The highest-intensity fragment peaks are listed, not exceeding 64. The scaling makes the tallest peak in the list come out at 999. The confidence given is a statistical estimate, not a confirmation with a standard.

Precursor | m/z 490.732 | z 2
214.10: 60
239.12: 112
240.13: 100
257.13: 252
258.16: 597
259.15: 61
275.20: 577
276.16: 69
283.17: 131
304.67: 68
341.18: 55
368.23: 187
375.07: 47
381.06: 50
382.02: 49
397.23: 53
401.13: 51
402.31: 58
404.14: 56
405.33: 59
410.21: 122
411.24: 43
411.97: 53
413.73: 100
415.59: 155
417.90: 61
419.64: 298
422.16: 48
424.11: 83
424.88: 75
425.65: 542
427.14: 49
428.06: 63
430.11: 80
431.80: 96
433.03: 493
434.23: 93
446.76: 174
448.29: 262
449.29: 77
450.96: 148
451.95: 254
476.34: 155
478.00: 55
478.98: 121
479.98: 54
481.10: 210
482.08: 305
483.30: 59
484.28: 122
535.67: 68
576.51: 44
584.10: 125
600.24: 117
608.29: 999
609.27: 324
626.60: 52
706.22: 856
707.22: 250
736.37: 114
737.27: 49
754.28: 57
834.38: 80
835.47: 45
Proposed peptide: QQPNT[Phospho]GKK (medium, 75%); else RGS[Phospho]LPDQK (very low, 5%)
Another sequence also explains some of the peaks.
Explained peaks, taking the likeliest candidate: y2 = 275.20, b2 = 257.13, b6 = 706.22, b7 = 834.38, y7-H3PO4 = 754.28, b2-H2O = 239.12, b6-H3PO4 = 608.29, b7-H3PO4 = 736.37, precursor-H2O(2+) = 482.08, b6-H3PO4 isotope = 609.27, b6 isotope = 707.22, b7-H3PO4 isotope = 737.27

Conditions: This one is from Mus musculus. Sample details: strain: JAWS II; extract: TiO2 phosphopeptide enrichment. For these measurements the instrument was LTQ Orbitrap Elite. The fragment scans are low resolution (about ±0.5 m/z).